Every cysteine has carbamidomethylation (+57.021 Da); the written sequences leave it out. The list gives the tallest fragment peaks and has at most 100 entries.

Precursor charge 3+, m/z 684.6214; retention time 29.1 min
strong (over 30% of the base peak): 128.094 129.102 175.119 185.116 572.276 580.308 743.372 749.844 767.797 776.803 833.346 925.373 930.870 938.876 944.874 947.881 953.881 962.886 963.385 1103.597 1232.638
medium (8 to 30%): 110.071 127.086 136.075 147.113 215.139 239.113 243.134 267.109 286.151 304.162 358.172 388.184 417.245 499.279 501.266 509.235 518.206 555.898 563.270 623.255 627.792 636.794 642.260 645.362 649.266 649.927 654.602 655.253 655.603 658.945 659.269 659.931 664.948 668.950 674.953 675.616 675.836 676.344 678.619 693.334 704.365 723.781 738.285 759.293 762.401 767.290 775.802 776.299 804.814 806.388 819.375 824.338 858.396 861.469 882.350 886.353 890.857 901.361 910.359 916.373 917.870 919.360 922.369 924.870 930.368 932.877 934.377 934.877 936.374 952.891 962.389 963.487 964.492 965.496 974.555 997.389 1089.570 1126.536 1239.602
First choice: KGSDIPEEERDYYLER and an iron(III) ion in place of three protons (+52.911 Da), position not fixed by the fragments
Match confidence: probable
Competing matches: none close
Source protein: succinate dehydrogenase (sdhA, A0A0S3UKA6) | Measured neutral mass: 2050.842 Da
Assignments:
| m/z | ion |
|---|---|
| 175.12 | y1+ |
| 743.37 | y5+ |
| 580.31 | y4+ |
| 572.28 | y8++ |
| 136.08 | Imm-Y |
| 286.15 | y2-H2O+ |
| 563.27 | y8-H2O++ |
| 678.62 | prec-H2O+++ |
| 776.30 | y11++ |
| 417.25 | y3+ |
| 501.27 | b5+ |
| 962.39 | y15++ |
| 930.37 | b15-H2O++ |
| 767.29 | y11-H2O++ |
| 304.16 | y2+ |
| 636.79 | y9++ |
| 388.18 | b4+ |
| 627.79 | y9-H2O++ |
| 858.40 | y6+ |
| 655.25 | b11++ |
| 924.87 | y14-H2O++ |

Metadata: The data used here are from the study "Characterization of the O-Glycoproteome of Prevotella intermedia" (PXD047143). Source species: Prevotella intermedia ATCC 25611 = DSM 20706. Sample details: strain: ATCC 25611. Proteins were subjected to digestion with trypsin. Run on Orbitrap Fusion Lumos.